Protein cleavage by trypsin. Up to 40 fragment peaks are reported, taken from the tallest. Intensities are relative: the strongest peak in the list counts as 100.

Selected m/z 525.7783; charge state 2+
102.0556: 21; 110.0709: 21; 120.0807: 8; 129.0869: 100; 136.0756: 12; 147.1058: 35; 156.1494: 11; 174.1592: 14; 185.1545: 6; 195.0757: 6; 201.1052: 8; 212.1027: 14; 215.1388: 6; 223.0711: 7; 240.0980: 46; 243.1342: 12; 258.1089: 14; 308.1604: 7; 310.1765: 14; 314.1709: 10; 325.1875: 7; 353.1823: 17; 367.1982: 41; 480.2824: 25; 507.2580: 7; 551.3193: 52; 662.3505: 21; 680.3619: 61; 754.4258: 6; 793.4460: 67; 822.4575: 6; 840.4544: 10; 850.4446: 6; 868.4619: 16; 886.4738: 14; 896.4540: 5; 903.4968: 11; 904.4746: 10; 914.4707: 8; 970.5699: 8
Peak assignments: 102.0556 a1, 136.0756 imm. Y, 215.1388 internal-LE-CO, 240.0980 b2-H2O, 243.1342 internal-LE, 258.1089 b2, 310.1765 y2, 314.1709 internal-LEA, 353.1823 b3-H2O, 367.1982 y3, 480.2824 y4, 551.3193 y5, 662.3505 y6-H2O, 680.3619 y6, 793.4460 y7, 903.4968 y8-H2O, 904.4746 y8-NH3
Sequences that fit:
1. EQLEALGYK (confidence 99%)
Mods: none
Theoretical neutral mass: 1049.5393 Da
Precursor mass error: +2.6 ppm
Neutral mass: 1049.542 Da